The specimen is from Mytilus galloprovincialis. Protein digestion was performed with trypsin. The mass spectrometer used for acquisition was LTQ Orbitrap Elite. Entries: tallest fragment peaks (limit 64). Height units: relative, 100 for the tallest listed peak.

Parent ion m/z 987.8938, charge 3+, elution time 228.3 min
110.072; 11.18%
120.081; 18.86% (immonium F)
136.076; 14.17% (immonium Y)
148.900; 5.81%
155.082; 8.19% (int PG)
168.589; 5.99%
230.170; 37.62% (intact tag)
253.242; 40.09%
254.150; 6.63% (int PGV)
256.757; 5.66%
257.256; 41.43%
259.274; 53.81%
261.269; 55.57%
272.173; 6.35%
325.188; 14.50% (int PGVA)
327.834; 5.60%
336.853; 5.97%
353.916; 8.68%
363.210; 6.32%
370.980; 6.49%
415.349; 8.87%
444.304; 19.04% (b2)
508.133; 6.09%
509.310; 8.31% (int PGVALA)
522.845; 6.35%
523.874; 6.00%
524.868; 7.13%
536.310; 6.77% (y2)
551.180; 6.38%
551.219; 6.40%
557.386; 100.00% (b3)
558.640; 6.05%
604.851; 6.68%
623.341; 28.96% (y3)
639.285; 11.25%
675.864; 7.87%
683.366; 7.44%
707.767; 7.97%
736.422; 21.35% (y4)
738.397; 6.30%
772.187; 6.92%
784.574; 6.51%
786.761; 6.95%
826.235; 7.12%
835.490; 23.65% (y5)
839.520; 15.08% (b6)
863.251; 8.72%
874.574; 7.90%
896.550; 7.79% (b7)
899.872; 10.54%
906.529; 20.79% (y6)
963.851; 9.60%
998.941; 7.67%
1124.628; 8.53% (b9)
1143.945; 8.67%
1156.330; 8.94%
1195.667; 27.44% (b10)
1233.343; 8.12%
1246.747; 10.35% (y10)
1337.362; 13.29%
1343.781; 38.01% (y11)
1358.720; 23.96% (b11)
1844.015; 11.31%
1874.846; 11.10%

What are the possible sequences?
(tmt)-TLIPGQGNNAYIFPGVALAVISC(cam)K(tmt)
How sure: 99%

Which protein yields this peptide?
Malic enzyme (MGAL_10B040490, A0A8B6DP52), residues 487 to 510.